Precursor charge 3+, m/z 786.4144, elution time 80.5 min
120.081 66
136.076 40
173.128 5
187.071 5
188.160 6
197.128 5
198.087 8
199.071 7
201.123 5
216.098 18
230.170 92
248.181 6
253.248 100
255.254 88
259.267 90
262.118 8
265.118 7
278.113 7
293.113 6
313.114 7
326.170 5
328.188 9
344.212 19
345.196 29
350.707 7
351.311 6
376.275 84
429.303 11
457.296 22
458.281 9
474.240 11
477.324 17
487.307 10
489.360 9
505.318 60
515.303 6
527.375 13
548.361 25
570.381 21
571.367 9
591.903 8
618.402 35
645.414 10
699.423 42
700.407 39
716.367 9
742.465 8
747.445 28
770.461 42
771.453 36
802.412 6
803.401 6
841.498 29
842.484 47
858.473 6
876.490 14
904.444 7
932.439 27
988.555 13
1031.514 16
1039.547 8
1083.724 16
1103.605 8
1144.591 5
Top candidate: (+229.16)-NILEAAFNTDYEEIEK(+229.16) [confident]
PTMs: a TMT 6/10/11-plex tag on the N-terminus and a TMT 6/10/11-plex tag on K16; Formula: C100[13C]8H167N21[15N]2O35; Calculated monoisotopic mass: 2356.2204 Da; Intensity explained: 45%; Bonds covered: 12 of 15; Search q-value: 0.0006
Peak labels: 120.081 Imm-F | 136.076 Imm-Y | 230.170 intact tag | 344.212 b1 | 376.275 y1 | 429.303 a2 | 457.296 b2 | 487.307 y2-H2O | 505.318 y2 | 570.381 b3 | 618.402 y3 | 699.423 b4 | 742.465 a5 | 747.445 y4 | 770.461 b5 | 841.498 b6 | 858.473 y5-H2O | 876.490 y5 | 1039.547 y6

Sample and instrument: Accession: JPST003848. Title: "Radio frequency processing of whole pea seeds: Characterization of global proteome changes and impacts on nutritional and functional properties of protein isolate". organism=Lathyrus oleraceus subsp. oleraceus. Experimental condition: material: seed protein isolate. Peptides were generated by digestion with trypsin. The instrument was Q Exactive.